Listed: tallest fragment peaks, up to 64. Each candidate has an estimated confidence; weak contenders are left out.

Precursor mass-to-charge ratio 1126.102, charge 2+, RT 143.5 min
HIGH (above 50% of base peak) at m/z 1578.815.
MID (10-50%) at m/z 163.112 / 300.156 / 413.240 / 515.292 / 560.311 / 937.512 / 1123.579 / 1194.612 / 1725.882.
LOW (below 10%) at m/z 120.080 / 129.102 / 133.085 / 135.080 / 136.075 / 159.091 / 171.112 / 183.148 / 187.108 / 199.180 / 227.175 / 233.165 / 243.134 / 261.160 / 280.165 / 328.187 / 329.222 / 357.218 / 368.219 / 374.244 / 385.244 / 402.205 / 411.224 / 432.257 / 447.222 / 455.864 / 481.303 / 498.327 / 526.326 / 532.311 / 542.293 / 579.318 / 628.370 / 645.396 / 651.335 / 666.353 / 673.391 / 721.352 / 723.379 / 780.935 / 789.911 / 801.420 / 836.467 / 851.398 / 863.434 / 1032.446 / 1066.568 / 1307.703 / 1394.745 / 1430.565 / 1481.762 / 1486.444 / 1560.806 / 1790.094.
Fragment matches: [(432.26, "y4+"), (579.32, "y5+ +F"), (666.35, "y6+ +S"), (723.38, "y7+ +G"), (836.47, "y8+ +L"), (937.51, "y9+ +T"), (1066.57, "y10+ +E"), (1123.58, "y11+ +G"), (1194.61, "y12+ +A"), (1307.70, "y13+ +L"), (1394.75, "y14+ +S"), (1481.76, "y15+ +S"), (1578.82, "y16+ +P"), (789.91, "y16++"), (1725.88, "y17+ +F"), (863.43, "y17++"), (171.11, "b2+ +LG"), (300.16, "b3+ +E"), (413.24, "b4+ +L"), (526.33, "b5+ +L"), (673.39, "b6+ +F"), (1560.81, "y16-H2O+"), (385.24, "a4+"), (498.33, "a5+"), (645.40, "a6+"), (199.18, "internal-LL-CO"), (227.18, "internal-LL"), (233.17, "internal-LF-CO"), (243.13, "internal-EL"), (261.16, "internal-LF"), (374.24, "internal-LLF"), (120.08, "immonium F")]
Peptide candidates:
#1 LGELLFPSSLAGETLGSFSGLR (firm)
Modifications: none
Formula: C102H163N25O32
Theoretical neutral mass: 2250.1896 Da
Share of listed intensity explained: 69%
Bonds covered: 17 of 21
Protein match: Nuclear pore complex protein Nup214 (NUP214, P35658)
Location: 1317-1338
Taxon: Homo sapiens
Residues whose order the peaks leave open: L1-G2, S19-R22

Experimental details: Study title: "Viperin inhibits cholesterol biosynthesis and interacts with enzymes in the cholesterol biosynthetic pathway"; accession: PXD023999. The sample derives from Homo sapiens. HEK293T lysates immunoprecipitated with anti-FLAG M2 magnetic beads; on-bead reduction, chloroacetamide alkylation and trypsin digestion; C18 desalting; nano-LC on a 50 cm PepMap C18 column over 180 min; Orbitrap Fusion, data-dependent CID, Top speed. Sample details: strain: HEK293T; material: cells; genotype: 3x-FLAG-viperin overexpression; treatment: anti-FLAG pull-down; extract: anti-FLAG immunoprecipitation. Digestion of the proteins employed trypsin. Tandem mass spectra were obtained on Orbitrap Fusion by means of HCD fragmentation.